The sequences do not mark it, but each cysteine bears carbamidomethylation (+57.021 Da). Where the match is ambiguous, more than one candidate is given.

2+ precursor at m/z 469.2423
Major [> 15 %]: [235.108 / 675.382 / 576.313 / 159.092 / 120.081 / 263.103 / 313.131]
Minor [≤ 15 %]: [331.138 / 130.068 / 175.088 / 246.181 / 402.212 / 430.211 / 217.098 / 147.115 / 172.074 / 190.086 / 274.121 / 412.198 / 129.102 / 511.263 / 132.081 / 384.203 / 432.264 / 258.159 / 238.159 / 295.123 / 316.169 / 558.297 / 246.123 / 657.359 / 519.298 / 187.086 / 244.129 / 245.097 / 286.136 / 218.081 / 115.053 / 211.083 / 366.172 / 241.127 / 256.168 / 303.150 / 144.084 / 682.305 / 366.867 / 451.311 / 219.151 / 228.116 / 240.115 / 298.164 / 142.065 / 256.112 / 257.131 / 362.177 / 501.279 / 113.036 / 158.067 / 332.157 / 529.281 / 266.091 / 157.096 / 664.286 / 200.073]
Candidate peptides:
  DFVGSWVK	firm
Elemental formula: C45H64N10O12
Precursor mass error: -0.5 ppm
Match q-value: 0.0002
Precursor neutral mass: 936.470 Da
Stretches of unproven order: D1-F2
Peak annotations:
147.115: y1+
246.181: y2+
432.264: y3+
519.298: y4+
576.313: y5+
675.382: y6+
263.103: b2+
362.177: b3+
129.102: y1-H2O+
501.279: y4-H2O+
558.297: y5-H2O+
657.359: y6-H2O+
245.097: b2-H2O+
235.108: a2+
157.096: int. VG
244.129: int. VGS
246.123: int. SW-CO
274.121: int. SW
430.211: int. VGSW
120.081: immonium F
159.092: immonium W

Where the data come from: Digestion protease: trypsin. Tandem mass spectra were obtained on TripleTOF 5600.